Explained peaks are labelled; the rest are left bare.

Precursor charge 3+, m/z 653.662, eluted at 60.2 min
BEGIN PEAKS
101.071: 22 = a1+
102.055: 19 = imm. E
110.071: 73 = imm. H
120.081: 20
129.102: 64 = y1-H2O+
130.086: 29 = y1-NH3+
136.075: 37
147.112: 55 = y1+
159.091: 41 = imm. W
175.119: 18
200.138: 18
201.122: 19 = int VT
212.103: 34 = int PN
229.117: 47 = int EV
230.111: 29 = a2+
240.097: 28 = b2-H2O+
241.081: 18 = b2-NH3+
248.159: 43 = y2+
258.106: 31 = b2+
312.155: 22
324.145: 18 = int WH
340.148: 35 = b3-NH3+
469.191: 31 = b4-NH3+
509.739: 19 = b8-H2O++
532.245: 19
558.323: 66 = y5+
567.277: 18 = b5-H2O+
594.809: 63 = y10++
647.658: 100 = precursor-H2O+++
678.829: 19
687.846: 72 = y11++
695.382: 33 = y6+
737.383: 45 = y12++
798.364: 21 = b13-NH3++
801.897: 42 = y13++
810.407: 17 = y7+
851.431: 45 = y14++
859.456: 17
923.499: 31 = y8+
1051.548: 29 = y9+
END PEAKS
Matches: {"QEVEVWHQLDHPNVTK": 0.99}
PTMs: none | Molecular formula: C87H131N25O27 | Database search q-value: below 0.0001 | Species: Marchantia polymorpha | Residues the ladder does not order: Q1-E2, P12-V14

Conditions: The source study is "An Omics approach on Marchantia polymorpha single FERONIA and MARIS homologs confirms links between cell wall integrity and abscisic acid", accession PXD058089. Sample species: Marchantia polymorpha. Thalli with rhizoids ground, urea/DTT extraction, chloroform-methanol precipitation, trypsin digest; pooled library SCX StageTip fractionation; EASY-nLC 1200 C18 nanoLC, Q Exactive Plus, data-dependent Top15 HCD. Recorded for this sample: run type: fraction series; material: thallus with rhizoids; pooled conditions: Tak-1, Tak-2, Mpfer-1, Mpmri-1; extract: strong cation exchange fractionation; fraction: SCX fraction 8. Digestion was done with trypsin. Instrument = Q Exactive Plus; fragmentation = HCD.